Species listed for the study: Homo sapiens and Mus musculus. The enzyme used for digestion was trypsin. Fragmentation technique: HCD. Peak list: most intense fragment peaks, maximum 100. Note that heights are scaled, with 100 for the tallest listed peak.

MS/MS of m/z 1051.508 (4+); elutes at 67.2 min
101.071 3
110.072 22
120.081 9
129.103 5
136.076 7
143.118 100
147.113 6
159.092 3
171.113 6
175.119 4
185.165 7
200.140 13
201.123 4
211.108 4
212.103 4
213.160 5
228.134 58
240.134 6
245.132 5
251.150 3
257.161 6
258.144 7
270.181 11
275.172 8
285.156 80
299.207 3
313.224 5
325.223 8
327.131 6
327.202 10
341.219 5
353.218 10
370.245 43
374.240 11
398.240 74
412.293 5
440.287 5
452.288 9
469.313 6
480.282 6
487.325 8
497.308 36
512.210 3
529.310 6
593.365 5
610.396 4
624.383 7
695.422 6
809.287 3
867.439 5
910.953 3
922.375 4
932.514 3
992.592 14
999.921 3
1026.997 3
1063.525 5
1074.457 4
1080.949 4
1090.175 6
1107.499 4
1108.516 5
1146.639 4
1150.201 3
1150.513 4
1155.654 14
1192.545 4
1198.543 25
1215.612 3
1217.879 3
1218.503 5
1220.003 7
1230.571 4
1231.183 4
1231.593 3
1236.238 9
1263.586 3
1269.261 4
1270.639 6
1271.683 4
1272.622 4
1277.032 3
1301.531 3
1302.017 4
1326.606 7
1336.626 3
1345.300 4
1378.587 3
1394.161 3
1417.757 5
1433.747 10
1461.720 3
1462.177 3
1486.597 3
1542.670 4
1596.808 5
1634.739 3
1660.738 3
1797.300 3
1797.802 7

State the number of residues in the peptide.
The peptide is 36 residues long.

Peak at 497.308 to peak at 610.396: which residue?
The peaks are 113.088 apart, matching leucine or isoleucine (L/I) with residue mass 113.084.

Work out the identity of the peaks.
m/z 147.113: y1 +K
m/z 275.172: y2 +Q
m/z 374.240: y3 +V
m/z 487.325: y4 +L
m/z 624.383: y5 +H
m/z 695.422: y6 +A
m/z 992.592: y9 +PSI
m/z 1155.654: y10 +Y
m/z 1433.747: y12 +YD
m/z 1596.808: y13 +Y
m/z 867.439: y14(2+) +H
m/z 910.953: y15(2+) +S
m/z 1026.997: y17(2+) +TM
m/z 1336.626: y22(2+)
m/z 1797.300: y30(2+)
m/z 1198.543: y30(3+)
m/z 1236.238: y31(3+) +L
m/z 1269.261: y32(3+) +V
m/z 171.113: b1 +[Carbamidomethyl]-L
m/z 228.134: b2 +G
m/z 285.156: b3 +G
m/z 398.240: b4 +I
m/z 497.308: b5 +V
m/z 610.396: b6 +L
m/z 129.103: y1-H2O
m/z 258.144: y2-NH3
m/z 469.313: y4-H2O
m/z 1263.586: y21-NH3(2+)
m/z 143.118: a1
m/z 200.140: a2
m/z 257.161: a3
m/z 370.245: a4
m/z 185.165: IV-CO internal
m/z 201.123: SI internal
m/z 212.103: PN internal
m/z 213.160: IV internal
m/z 251.150: HL internal
m/z 270.181: GIV internal
m/z 327.131: PND internal
m/z 327.202: GGIV internal
m/z 341.219: LVQ internal
m/z 512.210: PNDGQ internal
m/z 101.071: imm(Q)
m/z 110.072: imm(H)
m/z 136.076: imm(Y)
m/z 1797.802: y30(2+)+i

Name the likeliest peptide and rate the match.
[Carbamidomethyl]-LGGIVLPNDGQC[Carbamidomethyl]HLENNVYTMSHYYDYPSIAHLVQK 85%

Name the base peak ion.
m/z 143.118, ion a1, the first residue (L), charge 1+, minus CO.

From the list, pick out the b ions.
b1, b2, b3, b4, b5 and b6.

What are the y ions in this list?
y1, y2, y3, y4, y5, y6, y9, y10, y12, y13, y14, y15, y17, y22, y30, y31 and y32.

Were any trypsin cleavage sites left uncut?
No missed sites.